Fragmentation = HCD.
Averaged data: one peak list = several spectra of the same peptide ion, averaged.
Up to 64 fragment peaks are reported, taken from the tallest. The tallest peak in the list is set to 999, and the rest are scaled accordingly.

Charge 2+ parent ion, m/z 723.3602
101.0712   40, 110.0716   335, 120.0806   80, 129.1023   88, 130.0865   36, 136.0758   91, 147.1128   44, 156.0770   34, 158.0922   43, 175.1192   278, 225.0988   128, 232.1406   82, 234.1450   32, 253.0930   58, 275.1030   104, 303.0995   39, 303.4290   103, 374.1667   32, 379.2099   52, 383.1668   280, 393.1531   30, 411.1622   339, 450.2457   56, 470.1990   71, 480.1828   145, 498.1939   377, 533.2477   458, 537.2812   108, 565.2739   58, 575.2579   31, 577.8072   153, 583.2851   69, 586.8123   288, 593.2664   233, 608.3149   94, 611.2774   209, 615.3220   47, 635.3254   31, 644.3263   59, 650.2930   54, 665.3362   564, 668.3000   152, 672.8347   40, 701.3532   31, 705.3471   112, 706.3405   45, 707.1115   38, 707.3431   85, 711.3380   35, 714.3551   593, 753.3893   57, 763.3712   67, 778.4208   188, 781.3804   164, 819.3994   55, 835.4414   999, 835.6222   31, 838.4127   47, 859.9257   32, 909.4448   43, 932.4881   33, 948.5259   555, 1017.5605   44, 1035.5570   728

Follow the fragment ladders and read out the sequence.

The precursor at m/z 723.3602 with charge 2+ has a neutral mass of 1444.706 Da.

The y-ion series, read from the C-terminus, with a start of 19.018 (water plus a proton):
y1 175.1192: +156.1014 = R
y2 232.1406: +57.0214 = G
y3 379.2099: +147.0693 = F
y4 450.2457: +71.0358 = A
y5 537.2812: +87.0355 = S
y6 608.3149: +71.0337 = A
y7 665.3362: +57.0213 = G
y8 778.4208: +113.0846 = L/I
y9 835.4414: +57.0206 = G
y10 948.5259: +113.0845 = L/I
y11 1035.5570: +87.0311 = S
From the last y ion to the whole peptide (MH+): 410.16 = a stretch of undetermined residues

The b-ion series, read from the N-terminus, with a start of 1.007 (one proton):
b 411.1622: +410.1549 = a stretch of undetermined residues
b 498.1939: +87.0317 = S
b 611.2774: +113.0835 = L/I
b 668.3000: +57.0226 = G
b 781.3804: +113.0804 = L/I
b 838.4127: +57.0323 = G
b 909.4448: +71.0321 = A

Putting the steps together: [410.1549]SLGLGASAFGR. This is not a full sequence. L is written for L/I.

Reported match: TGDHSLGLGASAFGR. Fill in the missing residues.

TGDH weighs 410.155, for the gap of 410.1549.
Peptide mass: 1444.706 Da (calculated).

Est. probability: 0.99
Matched peaks: [(110.0716, "imm(H)"), (120.0806, "imm(F)"), (158.0922, "y1-NH3"), (175.1192, "y1"), (225.0988, "internal HS"), (232.1406, "y2"), (253.0930, "internal DH"), (379.2099, "y3"), (383.1668, "a4"), (393.1531, "b4-H2O"), (411.1622, "b4"), (450.2457, "y4"), (470.1990, "a5"), (480.1828, "b5-H2O"), (498.1939, "b5"), (537.2812, "y5"), (577.8072, "y12-H2O++"), (583.2851, "a6"), (586.8123, "y12++"), (593.2664, "b6-H2O"), (608.3149, "y6"), (611.2774, "b6"), (635.3254, "y13-H2O++"), (644.3263, "y13++"), (650.2930, "b7-H2O"), (665.3362, "y7"), (668.3000, "b7"), (672.8347, "y14++"), (714.3551, "prec-H2O++"), (753.3893, "a8"), (763.3712, "b8-H2O"), (778.4208, "y8"), (781.3804, "b8"), (835.4414, "y9"), (838.4127, "b9"), (909.4448, "b10"), (948.5259, "y10"), (1035.5570, "y11")]